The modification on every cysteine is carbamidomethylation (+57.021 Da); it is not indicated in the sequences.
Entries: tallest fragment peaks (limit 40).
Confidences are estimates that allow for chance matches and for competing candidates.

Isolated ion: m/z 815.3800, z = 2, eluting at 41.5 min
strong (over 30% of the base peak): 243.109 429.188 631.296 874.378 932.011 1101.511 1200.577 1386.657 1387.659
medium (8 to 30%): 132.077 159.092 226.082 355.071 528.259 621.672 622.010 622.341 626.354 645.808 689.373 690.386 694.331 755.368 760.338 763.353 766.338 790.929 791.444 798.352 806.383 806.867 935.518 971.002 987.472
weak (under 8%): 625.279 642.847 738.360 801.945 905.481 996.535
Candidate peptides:
#1 NQWVNLNEPEEEK picked at isotope +1 (fairly confident, 90%)
Mods: none | Molecular formula: C70H105N19O26 | Calculated monoisotopic mass: 1627.7478 Da | Backbone bonds with an ion: 7 of 12 | Protein match: Protein transport protein Sec16A (SEC16A, O15027) | Position in protein: 2138-2150 | Observed mass: 1628.745 Da (M+1 peak) | Order not fixed by the main ion series: N1-Q2, P9-K13
Marked peaks:
* 159.092 = imm W
* 226.082 = b(2)-NH3
* 243.109 = b(2)
* 429.188 = b(3)
* 528.259 = b(4)
* 625.279 = b(5)-NH3
* 631.296 = y(5)
* 738.360 = b(6)-NH3
* 760.338 = y(6)
* 874.378 = y(7)
* 987.472 = y(8)
* 1101.511 = y(9)
* 1200.577 = y(10)
* 1386.657 = y(11)
* 1387.659 = y(11) 13C

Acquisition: Organism: Homo sapiens. Proteolytic enzyme: trypsin. Precursor fragmentation: HCD.